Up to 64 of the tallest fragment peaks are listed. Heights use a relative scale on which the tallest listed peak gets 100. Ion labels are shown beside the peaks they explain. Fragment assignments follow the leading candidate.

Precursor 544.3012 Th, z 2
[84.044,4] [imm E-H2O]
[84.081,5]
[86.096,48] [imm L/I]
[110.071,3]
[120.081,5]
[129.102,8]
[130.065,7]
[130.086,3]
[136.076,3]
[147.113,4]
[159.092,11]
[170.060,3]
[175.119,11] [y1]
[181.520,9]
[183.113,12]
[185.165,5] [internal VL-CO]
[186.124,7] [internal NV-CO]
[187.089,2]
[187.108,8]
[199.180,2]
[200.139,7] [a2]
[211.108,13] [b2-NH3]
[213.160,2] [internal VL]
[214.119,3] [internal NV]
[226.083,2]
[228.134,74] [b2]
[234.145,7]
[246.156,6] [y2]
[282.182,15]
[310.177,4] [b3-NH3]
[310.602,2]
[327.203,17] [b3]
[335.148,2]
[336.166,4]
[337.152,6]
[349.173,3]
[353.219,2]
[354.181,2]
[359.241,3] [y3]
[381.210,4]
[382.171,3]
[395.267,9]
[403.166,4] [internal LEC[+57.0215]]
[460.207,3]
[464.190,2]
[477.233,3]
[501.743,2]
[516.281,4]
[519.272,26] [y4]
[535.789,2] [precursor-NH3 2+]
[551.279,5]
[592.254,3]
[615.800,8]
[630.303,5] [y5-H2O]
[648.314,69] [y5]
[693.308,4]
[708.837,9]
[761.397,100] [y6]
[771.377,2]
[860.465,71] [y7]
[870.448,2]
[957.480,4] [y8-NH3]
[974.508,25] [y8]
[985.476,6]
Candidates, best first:
  LNVLEC[+57.0215]LAR 99%
Formula: C46H82N14O14S | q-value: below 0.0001 | Protein: Trichohyalin (TGME49_225200, S8EXC3) | Order taken from the database: none

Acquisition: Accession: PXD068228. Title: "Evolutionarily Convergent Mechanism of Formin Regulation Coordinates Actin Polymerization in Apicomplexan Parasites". The origin of the sample is Toxoplasma gondii ME49. Recorded for this sample: strain: ME49; extract: in-gel tryptic digest. Cleaved with trypsin. Mass spectrometer: Orbitrap Eclipse.